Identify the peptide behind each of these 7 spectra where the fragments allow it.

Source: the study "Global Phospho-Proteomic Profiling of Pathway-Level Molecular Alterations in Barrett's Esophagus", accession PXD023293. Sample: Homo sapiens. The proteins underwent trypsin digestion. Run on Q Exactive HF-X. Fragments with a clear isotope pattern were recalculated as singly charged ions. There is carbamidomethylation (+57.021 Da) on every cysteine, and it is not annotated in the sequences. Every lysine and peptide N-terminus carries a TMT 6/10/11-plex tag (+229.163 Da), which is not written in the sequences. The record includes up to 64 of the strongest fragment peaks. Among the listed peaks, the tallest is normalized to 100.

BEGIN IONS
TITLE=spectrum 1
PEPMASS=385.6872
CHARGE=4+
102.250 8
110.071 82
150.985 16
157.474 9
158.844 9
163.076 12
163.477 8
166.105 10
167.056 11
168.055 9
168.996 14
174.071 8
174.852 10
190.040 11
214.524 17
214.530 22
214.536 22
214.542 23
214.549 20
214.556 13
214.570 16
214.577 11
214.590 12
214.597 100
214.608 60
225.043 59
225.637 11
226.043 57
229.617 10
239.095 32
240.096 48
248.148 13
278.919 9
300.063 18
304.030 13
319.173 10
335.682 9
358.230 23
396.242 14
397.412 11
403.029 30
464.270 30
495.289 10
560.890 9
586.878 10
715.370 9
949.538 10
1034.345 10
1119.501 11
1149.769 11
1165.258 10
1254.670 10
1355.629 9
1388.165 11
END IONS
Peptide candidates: no confident match
Precursor neutral mass: 1538.720 Da

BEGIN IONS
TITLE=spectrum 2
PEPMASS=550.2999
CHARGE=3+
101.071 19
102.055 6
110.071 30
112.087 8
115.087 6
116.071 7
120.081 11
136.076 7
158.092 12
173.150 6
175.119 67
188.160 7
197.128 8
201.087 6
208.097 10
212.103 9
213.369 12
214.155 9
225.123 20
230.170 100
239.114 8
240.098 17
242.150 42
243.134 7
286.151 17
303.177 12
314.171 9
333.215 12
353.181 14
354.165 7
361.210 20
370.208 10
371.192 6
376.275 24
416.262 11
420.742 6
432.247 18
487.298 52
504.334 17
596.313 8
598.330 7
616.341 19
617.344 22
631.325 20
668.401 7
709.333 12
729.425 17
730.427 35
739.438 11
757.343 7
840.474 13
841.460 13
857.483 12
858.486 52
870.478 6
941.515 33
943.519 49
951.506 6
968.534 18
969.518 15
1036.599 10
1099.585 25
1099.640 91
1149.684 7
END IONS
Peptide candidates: no peptide assigned
Precursor neutral mass: 1647.878 Da

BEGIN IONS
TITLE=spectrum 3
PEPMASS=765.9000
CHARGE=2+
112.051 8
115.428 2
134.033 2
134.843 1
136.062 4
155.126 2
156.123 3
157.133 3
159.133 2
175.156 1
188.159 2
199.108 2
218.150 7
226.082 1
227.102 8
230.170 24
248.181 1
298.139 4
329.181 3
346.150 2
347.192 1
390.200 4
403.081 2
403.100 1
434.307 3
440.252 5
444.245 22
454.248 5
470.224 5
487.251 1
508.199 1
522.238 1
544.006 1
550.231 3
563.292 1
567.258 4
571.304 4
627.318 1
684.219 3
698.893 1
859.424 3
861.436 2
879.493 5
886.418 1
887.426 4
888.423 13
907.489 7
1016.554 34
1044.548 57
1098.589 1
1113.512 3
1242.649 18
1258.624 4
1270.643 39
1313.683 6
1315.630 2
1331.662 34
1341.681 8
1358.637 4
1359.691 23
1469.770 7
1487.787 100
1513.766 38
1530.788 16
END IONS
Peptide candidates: no peptide assigned
Precursor neutral mass: 1529.785 Da

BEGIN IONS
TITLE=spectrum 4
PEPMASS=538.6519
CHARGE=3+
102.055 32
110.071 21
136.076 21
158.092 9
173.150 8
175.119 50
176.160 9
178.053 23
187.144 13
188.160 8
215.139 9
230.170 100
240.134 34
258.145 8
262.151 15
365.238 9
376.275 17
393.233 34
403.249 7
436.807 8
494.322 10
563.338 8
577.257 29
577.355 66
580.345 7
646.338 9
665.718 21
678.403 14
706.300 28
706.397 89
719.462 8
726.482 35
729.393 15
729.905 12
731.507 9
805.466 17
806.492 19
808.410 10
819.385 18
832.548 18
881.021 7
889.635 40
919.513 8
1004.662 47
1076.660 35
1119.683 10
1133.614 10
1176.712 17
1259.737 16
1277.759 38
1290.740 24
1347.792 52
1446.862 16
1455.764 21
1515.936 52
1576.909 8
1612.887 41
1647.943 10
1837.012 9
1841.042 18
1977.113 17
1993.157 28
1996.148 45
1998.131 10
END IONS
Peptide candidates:
* YVEFKNVTR (45%)
Precursor neutral mass: 1612.934 Da
Fragment matches: imm(E) = 102.055, imm(Y) = 136.076, y1-NH3 = 158.092, y1 = 175.119, intact tag = 230.170, a1 = 365.238, b1 = 393.233, b5 2+ = 563.338

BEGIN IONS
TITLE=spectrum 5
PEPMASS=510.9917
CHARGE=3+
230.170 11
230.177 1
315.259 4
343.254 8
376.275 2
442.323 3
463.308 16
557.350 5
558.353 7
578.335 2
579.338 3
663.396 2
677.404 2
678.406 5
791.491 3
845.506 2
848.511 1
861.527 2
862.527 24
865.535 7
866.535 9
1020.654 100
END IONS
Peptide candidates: not identified
Precursor neutral mass: 1529.953 Da

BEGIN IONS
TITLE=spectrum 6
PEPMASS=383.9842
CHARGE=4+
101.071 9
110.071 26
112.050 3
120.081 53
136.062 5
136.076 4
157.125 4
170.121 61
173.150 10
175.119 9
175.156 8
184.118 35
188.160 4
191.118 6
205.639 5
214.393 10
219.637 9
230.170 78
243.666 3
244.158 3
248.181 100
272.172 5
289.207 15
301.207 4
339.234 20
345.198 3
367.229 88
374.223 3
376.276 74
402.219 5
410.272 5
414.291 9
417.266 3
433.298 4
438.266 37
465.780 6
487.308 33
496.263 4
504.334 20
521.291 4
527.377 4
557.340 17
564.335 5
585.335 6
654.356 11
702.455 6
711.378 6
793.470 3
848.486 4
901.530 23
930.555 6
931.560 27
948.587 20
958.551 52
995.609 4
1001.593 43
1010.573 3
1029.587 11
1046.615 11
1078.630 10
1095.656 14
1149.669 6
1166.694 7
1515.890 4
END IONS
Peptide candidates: not identified
Precursor neutral mass: 1531.908 Da

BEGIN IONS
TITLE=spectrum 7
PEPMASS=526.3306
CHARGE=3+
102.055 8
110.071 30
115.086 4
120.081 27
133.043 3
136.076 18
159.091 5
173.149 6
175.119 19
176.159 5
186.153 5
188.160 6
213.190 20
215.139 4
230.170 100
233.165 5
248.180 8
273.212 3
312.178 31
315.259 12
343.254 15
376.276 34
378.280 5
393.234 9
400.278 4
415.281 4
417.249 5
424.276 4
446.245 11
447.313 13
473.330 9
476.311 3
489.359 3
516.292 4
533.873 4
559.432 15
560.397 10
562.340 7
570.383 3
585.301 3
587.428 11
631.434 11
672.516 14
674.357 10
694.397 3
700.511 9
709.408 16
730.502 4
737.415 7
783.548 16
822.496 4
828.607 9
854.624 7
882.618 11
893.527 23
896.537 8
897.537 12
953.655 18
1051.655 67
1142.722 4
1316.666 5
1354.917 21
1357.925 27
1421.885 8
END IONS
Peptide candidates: none found
Precursor neutral mass: 1575.970 Da